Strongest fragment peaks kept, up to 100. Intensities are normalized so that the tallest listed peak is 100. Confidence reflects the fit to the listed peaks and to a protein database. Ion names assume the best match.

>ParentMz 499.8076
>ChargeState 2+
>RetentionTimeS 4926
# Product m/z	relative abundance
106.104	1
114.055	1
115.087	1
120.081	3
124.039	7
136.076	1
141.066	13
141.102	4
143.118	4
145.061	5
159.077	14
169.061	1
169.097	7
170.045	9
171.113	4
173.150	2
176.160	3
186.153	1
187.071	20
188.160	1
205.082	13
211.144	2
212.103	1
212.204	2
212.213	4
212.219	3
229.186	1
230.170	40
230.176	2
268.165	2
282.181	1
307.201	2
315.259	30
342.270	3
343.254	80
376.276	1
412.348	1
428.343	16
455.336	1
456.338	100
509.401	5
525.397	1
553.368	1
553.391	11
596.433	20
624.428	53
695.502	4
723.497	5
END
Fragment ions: {"205.082": "y2 +DA", "343.254": "b1 +[TMT6plex]-L", "456.338": "b2 +I", "553.391": "b3 +P", "624.428": "b4 +A", "723.497": "b5 +V", "187.071": "y2-H2O", "315.259": "a1", "428.343": "a2", "525.397": "a3", "596.433": "a4", "695.502": "a5", "141.102": "internal-PA-CO", "143.118": "internal-AV-CO", "169.097": "internal-PA", "171.113": "internal-AV", "211.144": "internal-IP", "268.165": "internal-PAV", "282.181": "internal-IPA", "230.170": "whole tag"}
Candidate: [TMT6plex]-LIPAVADA (99%)
Modifications: a TMT 6/10/11-plex tag on the N-terminus; Molecular formula: C43[13C]4H80N9[15N]O13; Calculated mass: 997.6011 Da; Bond coverage: 6 of 7; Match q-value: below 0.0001; Stretches of unproven order: D7-A8

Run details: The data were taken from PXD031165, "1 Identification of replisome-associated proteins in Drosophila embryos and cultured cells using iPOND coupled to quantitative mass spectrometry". The sample analysed here came from Drosophila melanogaster. Sample details: material: whole embryos; time: 3-5 h after egg laying (post-MZT); extract: iPOND streptavidin pull-down of EdU-labelled nascent chromatin; multiplexed conditions: EdU pulse and thymidine chase replicates. Digestion: trypsin. Fragmentation: HCD.